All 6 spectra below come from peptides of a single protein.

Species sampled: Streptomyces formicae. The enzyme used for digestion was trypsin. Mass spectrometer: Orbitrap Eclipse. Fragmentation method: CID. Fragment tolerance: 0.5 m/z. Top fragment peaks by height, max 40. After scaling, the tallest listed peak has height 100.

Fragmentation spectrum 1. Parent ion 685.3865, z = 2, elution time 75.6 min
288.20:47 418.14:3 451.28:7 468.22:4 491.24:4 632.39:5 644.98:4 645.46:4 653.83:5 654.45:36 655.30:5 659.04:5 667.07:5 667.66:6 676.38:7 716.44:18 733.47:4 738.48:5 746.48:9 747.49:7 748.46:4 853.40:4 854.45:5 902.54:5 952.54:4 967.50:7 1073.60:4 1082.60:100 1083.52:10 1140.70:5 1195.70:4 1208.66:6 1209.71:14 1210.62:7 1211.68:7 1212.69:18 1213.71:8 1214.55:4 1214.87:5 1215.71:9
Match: (+304.21)-YADTVLDLR - 99%
Interpreted peaks:
288.20 47 y2
418.14 3 ?
451.28 7 ?
468.22 4 b1
491.24 4 ?
632.39 5 ?
644.98 4 ?
645.46 4 ?
653.83 5 ?
654.45 36 b3
655.30 5 b3 13C
659.04 5 ?
667.07 5 ?
667.66 6 ?
676.38 7 p-H2O^2
716.44 18 y6
733.47 4 ?
738.48 5 ?
746.48 9 ?
747.49 7 ?
748.46 4 ?
853.40 4 ?
854.45 5 b5
902.54 5 y8
952.54 4 ?
967.50 7 b6
1073.60 4 ?
1082.60 100 b7
1083.52 10 b7 13C
1140.70 5 ?
1195.70 4 b8
1208.66 6 ?
1209.71 14 ?
1210.62 7 ?
1211.68 7 ?
1212.69 18 ?
1213.71 8 ?
1214.55 4 ?
1214.87 5 ?
1215.71 9 ?

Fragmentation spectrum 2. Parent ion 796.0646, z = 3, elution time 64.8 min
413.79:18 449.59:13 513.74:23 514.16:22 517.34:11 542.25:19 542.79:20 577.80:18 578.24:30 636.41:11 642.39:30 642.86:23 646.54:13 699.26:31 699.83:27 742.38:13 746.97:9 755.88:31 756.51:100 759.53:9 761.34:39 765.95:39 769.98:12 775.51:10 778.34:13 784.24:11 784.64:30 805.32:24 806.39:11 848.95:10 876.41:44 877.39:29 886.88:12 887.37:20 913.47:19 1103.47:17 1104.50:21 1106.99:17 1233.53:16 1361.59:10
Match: (+304.21)-VLHTAAEGAENLANEEEER - 99%
Interpreted peaks:
413.79 18 b5^2
449.59 13 b6^2
513.74 23 b7^2
514.16 22 ?
517.34 11 b2
542.25 19 b8^2
542.79 20 ?
577.80 18 ?
578.24 30 b9^2
636.41 11 b3-H2O
642.39 30 b10^2
642.86 23 ?
646.54 13 ?
699.26 31 b11^2
699.83 27 ?
742.38 13 ?
746.97 9 b12-H2O^2
755.88 31 b12^2
756.51 100 ?
759.53 9 ?
761.34 39 ?
765.95 39 ?
769.98 12 ?
775.51 10 ?
778.34 13 ?
784.24 11 ?
784.64 30 ?
805.32 24 y6
806.39 11 y6 13C
848.95 10 b14^2
876.41 44 y7
877.39 29 y7 13C
886.88 12 ?
887.37 20 ?
913.47 19 b15^2
1103.47 17 y9
1104.50 21 ?
1106.99 17 b18^2
1233.53 16 ?
1361.59 10 ?

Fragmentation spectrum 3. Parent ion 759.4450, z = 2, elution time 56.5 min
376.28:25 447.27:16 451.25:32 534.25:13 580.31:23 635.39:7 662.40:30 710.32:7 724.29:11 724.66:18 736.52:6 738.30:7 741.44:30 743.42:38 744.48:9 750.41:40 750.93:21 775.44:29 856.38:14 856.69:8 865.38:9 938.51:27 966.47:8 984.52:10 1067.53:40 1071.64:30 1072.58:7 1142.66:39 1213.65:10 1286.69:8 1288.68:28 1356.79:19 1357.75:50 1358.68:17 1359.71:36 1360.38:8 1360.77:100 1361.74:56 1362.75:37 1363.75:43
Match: (+304.21)-AASQLYEK(+304.21) - 99%
Interpreted peaks:
376.28 25 b1
447.27 16 b2
451.25 32 y1
534.25 13 b3
580.31 23 y2
635.39 7 ?
662.40 30 b4
710.32 7 ?
724.29 11 ?
724.66 18 ?
736.52 6 ?
738.30 7 ?
741.44 30 ?
743.42 38 y3
744.48 9 y3 13C
750.41 40 p-H2O^2
750.93 21 ?
775.44 29 b5
856.38 14 y4
856.69 8 ?
865.38 9 ?
938.51 27 b6
966.47 8 y5-H2O
984.52 10 y5
1067.53 40 b7
1071.64 30 y6
1072.58 7 y6 13C
1142.66 39 y7
1213.65 10 ?
1286.69 8 ?
1288.68 28 ?
1356.79 19 ?
1357.75 50 ?
1358.68 17 ?
1359.71 36 ?
1360.38 8 ?
1360.77 100 ?
1361.74 56 ?
1362.75 37 ?
1363.75 43 ?

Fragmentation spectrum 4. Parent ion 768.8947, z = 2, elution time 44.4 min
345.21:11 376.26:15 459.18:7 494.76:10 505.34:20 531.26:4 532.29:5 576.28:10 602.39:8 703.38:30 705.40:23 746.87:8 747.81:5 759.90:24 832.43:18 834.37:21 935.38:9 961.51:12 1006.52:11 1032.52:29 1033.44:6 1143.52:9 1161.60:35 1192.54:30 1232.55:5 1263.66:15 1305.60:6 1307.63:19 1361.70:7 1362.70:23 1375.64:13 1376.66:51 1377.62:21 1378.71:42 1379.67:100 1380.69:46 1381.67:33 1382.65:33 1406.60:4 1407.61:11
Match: (+304.21)-AEAEETAGEAVR - 99%
Interpreted peaks:
345.21 11 y3
376.26 15 b1
459.18 7 ?
494.76 10 ?
505.34 20 b2
531.26 4 y5
532.29 5 ?
576.28 10 b3
602.39 8 y6
703.38 30 y7
705.40 23 b4
746.87 8 ?
747.81 5 ?
759.90 24 p-H2O^2
832.43 18 y8
834.37 21 b5
935.38 9 b6
961.51 12 y9
1006.52 11 b7
1032.52 29 y10
1033.44 6 y10 13C
1143.52 9 y11-H2O
1161.60 35 y11
1192.54 30 b9
1232.55 5 ?
1263.66 15 b10
1305.60 6 ?
1307.63 19 ?
1361.70 7 ?
1362.70 23 b11
1375.64 13 ?
1376.66 51 ?
1377.62 21 ?
1378.71 42 ?
1379.67 100 ?
1380.69 46 ?
1381.67 33 ?
1382.65 33 ?
1406.60 4 ?
1407.61 11 ?

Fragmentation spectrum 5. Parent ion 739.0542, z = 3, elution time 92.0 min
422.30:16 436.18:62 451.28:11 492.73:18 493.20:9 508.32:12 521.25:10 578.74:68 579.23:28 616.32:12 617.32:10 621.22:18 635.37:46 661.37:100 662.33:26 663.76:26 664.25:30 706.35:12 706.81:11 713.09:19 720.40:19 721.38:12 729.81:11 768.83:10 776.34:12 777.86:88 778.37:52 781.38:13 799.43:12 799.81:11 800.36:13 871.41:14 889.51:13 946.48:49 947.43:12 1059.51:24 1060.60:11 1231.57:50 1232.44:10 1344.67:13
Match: (+304.21)-WNEHLGDLGLDPELFR - 99%
Interpreted peaks:
422.30 16 ?
436.18 62 b4^2
451.28 11 ?
492.73 18 b5^2
493.20 9 ?
508.32 12 ?
521.25 10 b6^2 or y9-H2O^2
578.74 68 b7^2
579.23 28 ?
616.32 12 y11^2
617.32 10 ?
621.22 18 ?
635.37 46 b8^2
661.37 100 y5
662.33 26 y5 13C
663.76 26 b9^2 or y12-H2O^2
664.25 30 ?
706.35 12 a3
706.81 11 ?
713.09 19 ?
720.40 19 b10^2
721.38 12 ?
729.81 11 ?
768.83 10 b11-H2O^2
776.34 12 y6
777.86 88 b11^2
778.37 52 ?
781.38 13 ?
799.43 12 ?
799.81 11 ?
800.36 13 ?
871.41 14 b4
889.51 13 y7
946.48 49 y8
947.43 12 ?
1059.51 24 y9
1060.60 11 y9 13C
1231.57 50 y11
1232.44 10 y11 13C
1344.67 13 y12

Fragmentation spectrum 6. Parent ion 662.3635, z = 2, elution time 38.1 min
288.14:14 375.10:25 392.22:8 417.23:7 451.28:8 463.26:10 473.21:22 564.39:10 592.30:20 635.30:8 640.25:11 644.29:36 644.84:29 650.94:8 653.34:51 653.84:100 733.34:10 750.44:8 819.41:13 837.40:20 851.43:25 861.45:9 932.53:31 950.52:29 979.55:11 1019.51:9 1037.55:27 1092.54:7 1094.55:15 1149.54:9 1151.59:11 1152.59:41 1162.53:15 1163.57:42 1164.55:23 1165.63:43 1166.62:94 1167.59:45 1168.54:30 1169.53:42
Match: (+304.21)-SATASEQLGR - 99%
Interpreted peaks:
288.14 14 ?
375.10 25 ?
392.22 8 b1
417.23 7 ?
451.28 8 ?
463.26 10 b2
473.21 22 y4
564.39 10 b3
592.30 20 ?
635.30 8 b4
640.25 11 ?
644.29 36 ?
644.84 29 ?
650.94 8 ?
653.34 51 ?
653.84 100 p-H2O^2
733.34 10 ?
750.44 8 ?
819.41 13 ?
837.40 20 ?
851.43 25 b6
861.45 9 y8
932.53 31 y9
950.52 29 ?
979.55 11 b7
1019.51 9 ?
1037.55 27 ?
1092.54 7 b8
1094.55 15 ?
1149.54 9 b9
1151.59 11 ?
1152.59 41 ?
1162.53 15 ?
1163.57 42 ?
1164.55 23 ?
1165.63 43 ?
1166.62 94 ?
1167.59 45 ?
1168.54 30 ?
1169.53 42 ?

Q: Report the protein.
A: Uncharacterized protein (KY5_1143c, A0A291Q353).